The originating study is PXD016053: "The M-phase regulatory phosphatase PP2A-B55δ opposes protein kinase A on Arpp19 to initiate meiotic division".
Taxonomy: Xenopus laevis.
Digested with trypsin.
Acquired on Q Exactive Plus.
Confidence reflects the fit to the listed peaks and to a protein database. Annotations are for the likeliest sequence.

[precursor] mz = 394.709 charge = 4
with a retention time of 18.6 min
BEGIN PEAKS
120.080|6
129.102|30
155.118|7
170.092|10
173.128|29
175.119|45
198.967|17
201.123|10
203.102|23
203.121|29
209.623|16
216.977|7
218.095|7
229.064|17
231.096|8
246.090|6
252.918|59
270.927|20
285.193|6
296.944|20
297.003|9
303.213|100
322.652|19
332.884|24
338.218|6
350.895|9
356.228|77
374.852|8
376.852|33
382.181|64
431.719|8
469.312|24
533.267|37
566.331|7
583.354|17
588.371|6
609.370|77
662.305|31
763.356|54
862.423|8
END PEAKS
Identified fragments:
y2 303.213
b4 356.228
y6++ 382.181
y6 763.356
y1 175.119
y4 533.267
y5 662.305
int VT-CO 173.128
b5 469.312
int TE-CO 203.102
y5-H2O++ 322.652
b6 583.354
y3++ 209.623
int VT 201.123
y7++ 431.719
y7 862.423
int TE 231.096
int NM-CO 218.095
b6-NH3 566.331
int NM 246.090
b3 285.193
b4-H2O 338.218
Candidate: KGVAINMVTEDDKR
Estimated probability: 0.99
Theoretical neutral mass: 1574.8086 Da | Explained intensity: 61% | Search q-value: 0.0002 | Neutral mass: 1574.807 Da | Residues the ladder does not order: K1-V3